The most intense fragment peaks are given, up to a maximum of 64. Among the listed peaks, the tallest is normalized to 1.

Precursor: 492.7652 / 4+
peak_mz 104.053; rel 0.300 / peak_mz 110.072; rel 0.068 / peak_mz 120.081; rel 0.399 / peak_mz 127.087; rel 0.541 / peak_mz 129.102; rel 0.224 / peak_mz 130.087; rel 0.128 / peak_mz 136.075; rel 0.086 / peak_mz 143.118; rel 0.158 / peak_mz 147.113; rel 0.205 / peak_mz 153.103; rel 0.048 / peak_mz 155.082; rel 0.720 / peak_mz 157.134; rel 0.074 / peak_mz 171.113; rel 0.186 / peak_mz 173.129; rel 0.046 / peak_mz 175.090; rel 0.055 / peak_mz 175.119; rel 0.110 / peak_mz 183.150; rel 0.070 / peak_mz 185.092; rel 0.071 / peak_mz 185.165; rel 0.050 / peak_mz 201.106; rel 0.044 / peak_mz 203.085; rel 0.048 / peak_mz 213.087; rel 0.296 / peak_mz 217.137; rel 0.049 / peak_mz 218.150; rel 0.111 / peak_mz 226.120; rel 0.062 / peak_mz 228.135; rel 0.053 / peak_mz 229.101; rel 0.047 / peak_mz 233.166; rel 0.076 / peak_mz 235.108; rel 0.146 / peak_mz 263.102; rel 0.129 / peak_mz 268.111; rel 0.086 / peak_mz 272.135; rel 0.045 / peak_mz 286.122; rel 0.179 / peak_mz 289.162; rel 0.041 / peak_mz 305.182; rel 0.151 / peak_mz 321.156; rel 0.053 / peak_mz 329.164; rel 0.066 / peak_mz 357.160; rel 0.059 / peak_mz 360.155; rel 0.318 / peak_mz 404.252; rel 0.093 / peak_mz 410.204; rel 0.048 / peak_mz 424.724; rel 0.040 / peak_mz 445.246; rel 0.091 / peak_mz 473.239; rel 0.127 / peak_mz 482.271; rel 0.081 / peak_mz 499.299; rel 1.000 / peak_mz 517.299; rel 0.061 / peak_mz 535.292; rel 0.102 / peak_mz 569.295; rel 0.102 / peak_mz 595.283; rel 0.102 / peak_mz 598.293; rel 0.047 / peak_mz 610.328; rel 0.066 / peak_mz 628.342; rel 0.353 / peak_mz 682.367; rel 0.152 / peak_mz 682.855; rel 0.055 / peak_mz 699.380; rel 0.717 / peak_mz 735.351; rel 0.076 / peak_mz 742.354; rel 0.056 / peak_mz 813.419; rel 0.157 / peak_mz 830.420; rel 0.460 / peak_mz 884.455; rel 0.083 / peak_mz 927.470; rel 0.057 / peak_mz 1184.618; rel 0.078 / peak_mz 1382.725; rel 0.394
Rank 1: LPDFIPTAGRDHIMVSAK [0.90]
Calculated mass: 1967.0299 Da
Mass error: +0.9 ppm
Matched intensity: 29%
Protein's organism: Bacillus subtilis
Stretches of unproven order: L1-F4, P6-T7, A8-I13
Marked peaks:
Imm-M 104.053
Imm-H 110.072
Imm-F 120.081
y1-H2O+ 129.102
y1-NH3+ 130.087
y1+ 147.113
a2+ 183.150
y2+ 218.150
y3+ 305.182
internal PDF 360.155
y4+ 404.252
a4+ 445.246
b4+ 473.239
y5+ 535.292
internal PTAGRD 598.293
y13-H2O++ 682.855
y11+ 1184.618
y13+ 1382.725

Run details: Organism(s): Bacillus subtilis subsp. subtilis str. 168. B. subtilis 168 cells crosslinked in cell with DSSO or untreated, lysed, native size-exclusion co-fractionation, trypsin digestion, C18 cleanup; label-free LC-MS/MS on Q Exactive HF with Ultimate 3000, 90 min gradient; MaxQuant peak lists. Sample conditions: strain: 168. The proteins had been digested by trypsin.